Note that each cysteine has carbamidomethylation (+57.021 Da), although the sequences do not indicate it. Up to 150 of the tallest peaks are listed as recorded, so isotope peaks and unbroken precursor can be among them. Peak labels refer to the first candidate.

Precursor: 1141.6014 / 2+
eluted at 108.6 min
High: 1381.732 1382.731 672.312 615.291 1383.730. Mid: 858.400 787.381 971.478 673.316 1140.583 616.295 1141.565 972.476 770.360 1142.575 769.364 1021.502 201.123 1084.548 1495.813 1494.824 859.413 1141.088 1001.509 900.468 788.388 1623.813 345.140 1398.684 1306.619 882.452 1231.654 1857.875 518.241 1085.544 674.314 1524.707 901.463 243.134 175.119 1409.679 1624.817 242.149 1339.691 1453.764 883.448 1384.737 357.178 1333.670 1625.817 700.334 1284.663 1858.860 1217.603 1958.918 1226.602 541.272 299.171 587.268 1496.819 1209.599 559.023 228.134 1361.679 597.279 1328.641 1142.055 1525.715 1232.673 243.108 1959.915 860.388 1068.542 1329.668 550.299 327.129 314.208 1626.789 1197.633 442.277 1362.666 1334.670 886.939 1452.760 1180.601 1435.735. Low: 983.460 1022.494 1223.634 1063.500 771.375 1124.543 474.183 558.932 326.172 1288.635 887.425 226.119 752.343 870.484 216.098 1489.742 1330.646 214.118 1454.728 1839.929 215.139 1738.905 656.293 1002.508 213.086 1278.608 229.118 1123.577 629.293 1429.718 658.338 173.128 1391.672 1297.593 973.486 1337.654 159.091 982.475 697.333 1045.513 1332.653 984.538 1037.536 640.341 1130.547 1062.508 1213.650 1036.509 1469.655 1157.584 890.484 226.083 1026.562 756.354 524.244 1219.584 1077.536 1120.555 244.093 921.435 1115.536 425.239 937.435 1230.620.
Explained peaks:
ion	m/z
y5	518.241
y6	615.291
y7	672.312
y8	858.400
y9	971.478
y12	1284.663
y13	1381.732
y14	1494.824
b2	201.123
b3	314.208
b6	658.338
b7	787.381
b8	900.468
b10	1084.548
b11	1197.633
b4-H2O	425.239
b7-H2O	769.364
b7-NH3	770.360
b8-H2O	882.452
b11-NH3	1180.601
a2	173.128
LE-CO internal	215.139
TN internal	216.098
NE-H2O internal	226.083
LE internal	243.134
NE internal	244.093
ETN-H2O internal	327.129
ETN internal	345.140
NEI internal	357.178
ETNE internal	474.183
imm W	159.091
y6 M+1	616.295
y7 M+1	673.316
y7 M+2	674.314
b7 M+1	788.388
b8-H2O M+1	883.448
y9 M+1	972.476
y9 M+2	973.486
b10 M+1	1085.544
y13 M+1	1382.731
y13 M+2	1383.730
y13 M+3	1384.737
First choice: SLLETNEIPSLILWGPPGCGK selected as M+1 [0.90]
Elemental formula: C103H165N25O31S
Theoretical neutral mass: 2280.1824 Da
Bond coverage: 13 of 20

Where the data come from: The sample originates from Homo sapiens. Recorded for this sample: strain: NB4; material: cells; medium: RPMI-1640; method: label-free nanoLC-MS/MS, Q Exactive, Top10 HCD. The protein sample was treated with trypsin for digestion. Fragmentation | HCD.